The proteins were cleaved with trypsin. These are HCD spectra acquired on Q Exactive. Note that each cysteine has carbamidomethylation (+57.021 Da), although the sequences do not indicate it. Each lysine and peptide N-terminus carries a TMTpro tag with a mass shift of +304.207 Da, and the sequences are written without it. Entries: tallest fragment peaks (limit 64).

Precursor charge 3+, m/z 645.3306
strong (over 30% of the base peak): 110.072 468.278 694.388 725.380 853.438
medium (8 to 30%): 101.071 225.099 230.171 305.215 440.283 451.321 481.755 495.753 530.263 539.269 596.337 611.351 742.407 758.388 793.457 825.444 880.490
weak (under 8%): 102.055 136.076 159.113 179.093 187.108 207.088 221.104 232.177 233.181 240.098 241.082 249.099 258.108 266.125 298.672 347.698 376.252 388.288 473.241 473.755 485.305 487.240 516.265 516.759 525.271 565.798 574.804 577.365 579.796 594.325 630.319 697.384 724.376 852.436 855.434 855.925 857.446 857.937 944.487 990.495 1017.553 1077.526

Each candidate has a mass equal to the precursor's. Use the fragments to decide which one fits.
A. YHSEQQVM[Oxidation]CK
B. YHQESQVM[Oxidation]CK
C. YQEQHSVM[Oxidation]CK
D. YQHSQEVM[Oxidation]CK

Choice C (YQEQHSVM[Oxidation]CK).

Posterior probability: 99%
Assignments: immonium H 110.072; b4 853.438; b3 725.380; y3-64 694.388; b1 468.278; b2 596.337; y2 611.351; b6-18^2 530.263; y1 451.321; y5-64 880.490; b6^2 539.269; b5^2 495.753; y4-64 793.457; cleaved tag 305.215; a4 825.444; immonium Q 101.071; internal HS 225.099; y3 758.388; a1 440.283; immonium E 102.055; a3 697.384; b5 990.495; internal SV-28 159.113; y5 944.487; internal HS-18 207.088; internal QE 258.108; y6-64 1017.553; internal QE-18 240.098; immonium Y 136.076; b7-18^2 579.796; internal SV 187.108; b6 1077.526; b5-17^2 487.240; y2-17 594.325; internal QH 266.125